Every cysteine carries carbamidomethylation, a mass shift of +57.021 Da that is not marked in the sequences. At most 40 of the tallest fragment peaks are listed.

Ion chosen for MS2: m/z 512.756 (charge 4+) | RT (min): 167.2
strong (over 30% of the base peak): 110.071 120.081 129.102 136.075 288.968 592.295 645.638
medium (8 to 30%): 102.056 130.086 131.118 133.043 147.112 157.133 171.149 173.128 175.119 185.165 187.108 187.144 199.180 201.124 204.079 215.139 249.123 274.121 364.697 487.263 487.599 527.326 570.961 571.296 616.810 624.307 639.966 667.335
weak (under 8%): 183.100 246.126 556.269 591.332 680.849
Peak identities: 175.119 is y1 +R; 591.332 is y5; 364.697 is y6^2 +H; 616.810 is y10^2; 680.849 is y11^2 +K; 487.263 is y12^3 +V; 592.295 is y15^3 +AED; 645.638 is y16^3 +C; 274.121 is b2 +LC; 527.326 is y5-CH4SO; 246.126 is a2; 102.056 is imm E; 110.071 is imm H; 120.081 is imm F; 133.043 is imm C(cam); 487.599 is y12^3 isotope
Matches:
1) LCAEDVKDFLEHM(ox)AVVR	99%
Calculated mass: 2046.9867 Da; Measured neutral mass: 2046.995 Da; Order not fixed by the main ion series: A3-D5, D8-E11, M13-V16

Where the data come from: Sample from Homo sapiens. Cleavage enzyme: trypsin. Frag. method: HCD.